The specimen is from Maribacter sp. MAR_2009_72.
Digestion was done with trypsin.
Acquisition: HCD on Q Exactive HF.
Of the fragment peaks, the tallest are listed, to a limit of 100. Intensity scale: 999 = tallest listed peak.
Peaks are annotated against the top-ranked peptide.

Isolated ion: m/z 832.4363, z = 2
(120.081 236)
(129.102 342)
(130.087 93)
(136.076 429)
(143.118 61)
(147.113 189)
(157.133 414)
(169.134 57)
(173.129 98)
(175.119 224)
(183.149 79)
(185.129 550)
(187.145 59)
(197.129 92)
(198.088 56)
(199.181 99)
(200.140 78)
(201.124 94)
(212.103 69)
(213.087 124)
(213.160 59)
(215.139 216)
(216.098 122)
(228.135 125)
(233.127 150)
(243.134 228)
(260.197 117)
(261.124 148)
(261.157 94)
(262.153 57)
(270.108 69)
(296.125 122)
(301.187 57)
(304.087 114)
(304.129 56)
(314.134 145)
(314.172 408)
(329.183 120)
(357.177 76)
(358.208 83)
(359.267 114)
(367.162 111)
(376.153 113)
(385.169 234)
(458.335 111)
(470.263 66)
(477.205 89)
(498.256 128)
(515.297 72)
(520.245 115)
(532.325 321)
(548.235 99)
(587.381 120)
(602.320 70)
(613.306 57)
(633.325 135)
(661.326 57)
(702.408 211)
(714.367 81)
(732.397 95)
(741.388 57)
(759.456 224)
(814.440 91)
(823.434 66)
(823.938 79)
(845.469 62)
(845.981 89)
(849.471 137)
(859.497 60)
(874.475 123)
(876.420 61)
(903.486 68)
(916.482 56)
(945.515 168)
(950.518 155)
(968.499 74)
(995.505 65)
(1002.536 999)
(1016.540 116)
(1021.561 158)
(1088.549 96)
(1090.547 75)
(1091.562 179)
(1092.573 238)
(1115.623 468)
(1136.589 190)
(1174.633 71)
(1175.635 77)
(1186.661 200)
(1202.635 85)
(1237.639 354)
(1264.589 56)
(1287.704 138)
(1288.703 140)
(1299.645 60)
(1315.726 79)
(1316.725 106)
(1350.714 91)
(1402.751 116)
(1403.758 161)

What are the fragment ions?
  185.129 b2
  157.133 a2
  314.172 b3
  1237.639 y11
  129.102 y1-H2O
  120.081 imm(F)
  702.408 y6
  1136.589 y10
  147.113 y1
  1021.561 y9
  950.518 y8
  849.471 y7
  587.381 y5
  260.197 y2
  359.267 y3
  458.335 y4
  130.087 y1-NH3
  1350.714 y12
  714.367 b7
  823.938 p-NH3++
  823.434 p-H2O++

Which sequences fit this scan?
  ALEITDATFDEVVLK 0.90
Probable co-eluting peptide: YPDTAIGADNIPLFR, 2+, precursor 831.93. Ions: y1 175.119, b2 261.124, b3 376.153, y4 532.325, b5 548.235, y6 759.456, y7 874.475, y8 945.515, y9 1002.536, y10 1115.623, y11 1186.661, y12 1287.704